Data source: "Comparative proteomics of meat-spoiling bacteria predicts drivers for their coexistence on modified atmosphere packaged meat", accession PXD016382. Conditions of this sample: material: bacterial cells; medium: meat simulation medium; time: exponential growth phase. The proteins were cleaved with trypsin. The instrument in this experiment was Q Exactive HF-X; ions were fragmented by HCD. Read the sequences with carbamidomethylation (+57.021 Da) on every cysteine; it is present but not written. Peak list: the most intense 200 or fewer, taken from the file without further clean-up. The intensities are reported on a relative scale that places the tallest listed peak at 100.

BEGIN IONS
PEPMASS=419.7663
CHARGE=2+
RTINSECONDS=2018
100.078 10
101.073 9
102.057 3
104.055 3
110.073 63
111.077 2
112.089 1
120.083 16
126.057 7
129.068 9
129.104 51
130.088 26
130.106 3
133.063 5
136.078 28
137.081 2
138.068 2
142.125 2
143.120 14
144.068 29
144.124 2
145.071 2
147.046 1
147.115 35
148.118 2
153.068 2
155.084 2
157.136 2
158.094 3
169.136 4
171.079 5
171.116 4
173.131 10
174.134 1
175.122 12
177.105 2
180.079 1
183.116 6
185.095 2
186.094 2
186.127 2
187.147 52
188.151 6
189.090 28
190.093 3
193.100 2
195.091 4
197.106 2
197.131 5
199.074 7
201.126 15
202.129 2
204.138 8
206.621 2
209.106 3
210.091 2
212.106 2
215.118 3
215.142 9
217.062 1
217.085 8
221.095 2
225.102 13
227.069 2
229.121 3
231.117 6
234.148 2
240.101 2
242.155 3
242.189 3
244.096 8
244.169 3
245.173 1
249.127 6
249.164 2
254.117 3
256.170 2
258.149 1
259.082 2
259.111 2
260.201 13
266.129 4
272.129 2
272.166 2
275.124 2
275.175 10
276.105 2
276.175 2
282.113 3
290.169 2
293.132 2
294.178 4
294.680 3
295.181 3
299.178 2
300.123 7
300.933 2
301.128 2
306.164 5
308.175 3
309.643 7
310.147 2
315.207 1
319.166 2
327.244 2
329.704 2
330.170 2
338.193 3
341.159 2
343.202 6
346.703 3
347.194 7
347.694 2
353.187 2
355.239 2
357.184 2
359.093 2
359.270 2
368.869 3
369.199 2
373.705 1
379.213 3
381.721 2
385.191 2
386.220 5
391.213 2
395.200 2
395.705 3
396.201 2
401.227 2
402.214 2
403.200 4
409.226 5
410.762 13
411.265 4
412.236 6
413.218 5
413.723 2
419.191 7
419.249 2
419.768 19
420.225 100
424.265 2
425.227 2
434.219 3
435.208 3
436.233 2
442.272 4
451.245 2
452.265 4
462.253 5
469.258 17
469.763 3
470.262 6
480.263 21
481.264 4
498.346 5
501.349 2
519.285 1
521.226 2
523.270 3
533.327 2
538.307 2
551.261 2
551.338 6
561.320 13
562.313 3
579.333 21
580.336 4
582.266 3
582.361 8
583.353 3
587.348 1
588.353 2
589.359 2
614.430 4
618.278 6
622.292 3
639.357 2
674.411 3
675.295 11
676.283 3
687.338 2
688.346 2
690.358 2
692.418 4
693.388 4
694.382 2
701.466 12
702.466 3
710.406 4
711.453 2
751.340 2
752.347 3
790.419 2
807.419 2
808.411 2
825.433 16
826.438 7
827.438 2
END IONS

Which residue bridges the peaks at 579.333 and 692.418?
It works out to 113.085, which fits leucine or isoleucine (L/I) (residue mass 113.084).

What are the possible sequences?
HSLAAVLK
Certainty: 99%

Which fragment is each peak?
y1+ (147.115), y2+ (260.201), y3+ (359.270), y5+ (501.349), y6+ (614.430), y7+ (701.466), b2+ (225.102), b4+ (409.226), b5+ (480.263), b6+ (579.333), b6++ (290.169), b7+ (692.418), y1-H2O+ (129.104), y1-NH3+ (130.088), y2-H2O+ (242.189), b4-H2O+ (391.213), b5-H2O+ (462.253), b6-H2O+ (561.320), b7-H2O+ (674.411), a2+ (197.106), a5+ (452.265), a6+ (551.338), prec-H2O++ (410.762), prec++ (419.768), internal AAV (242.155), internal LAA (256.170), internal SLA (272.166), internal SLAA (343.202), internal LAAV (355.239), imm. H (110.073), imm. H isotope (111.077), y1-H2O+ isotope (130.106), y1+ isotope (148.118), prec-H2O++ isotope (411.265), b5+ isotope (481.264), b6+ isotope (580.336), y7+ isotope (702.466)